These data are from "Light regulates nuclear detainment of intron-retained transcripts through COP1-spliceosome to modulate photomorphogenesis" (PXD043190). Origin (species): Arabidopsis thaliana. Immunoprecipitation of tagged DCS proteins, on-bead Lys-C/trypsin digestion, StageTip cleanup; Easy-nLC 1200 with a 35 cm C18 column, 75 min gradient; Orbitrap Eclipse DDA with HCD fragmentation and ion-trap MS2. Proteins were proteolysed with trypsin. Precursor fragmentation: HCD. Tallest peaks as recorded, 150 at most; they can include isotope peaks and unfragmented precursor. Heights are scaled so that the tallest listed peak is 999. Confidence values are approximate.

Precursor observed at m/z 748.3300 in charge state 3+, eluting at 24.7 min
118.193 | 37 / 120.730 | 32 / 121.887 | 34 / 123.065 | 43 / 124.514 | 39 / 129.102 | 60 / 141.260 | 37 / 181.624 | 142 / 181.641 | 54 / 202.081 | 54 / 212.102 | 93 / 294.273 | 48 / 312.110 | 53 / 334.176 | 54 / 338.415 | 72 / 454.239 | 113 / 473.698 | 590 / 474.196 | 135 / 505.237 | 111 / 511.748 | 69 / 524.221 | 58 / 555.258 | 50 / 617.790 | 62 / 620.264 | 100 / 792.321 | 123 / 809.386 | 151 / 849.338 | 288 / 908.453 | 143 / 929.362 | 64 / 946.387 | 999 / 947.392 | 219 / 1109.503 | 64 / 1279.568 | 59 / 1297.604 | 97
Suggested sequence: KNPNPEEVNSSTPGGDDSENR
P(correct): 0.99
Theoretical neutral mass: 2241.9734 Da; Precursor mass error: -2.3 ppm; Intensity explained: 82%; Cleavages seen: 11 of 20; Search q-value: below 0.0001
Ions assigned: {"202.08": "NS internal", "212.10": "NP internal", "454.24": "b4", "473.70": "y9²⁺", "474.20": "y9²⁺ 13C", "505.24": "y4", "511.75": "b9²⁺", "524.22": "y10²⁺", "555.26": "b10²⁺", "620.26": "y5", "792.32": "y7", "809.39": "b7", "849.34": "y8", "908.45": "b8", "929.36": "y9-NH3", "946.39": "y9", "947.39": "y9 13C", "1109.50": "b10", "1279.57": "b12-H2O", "1297.60": "b12"}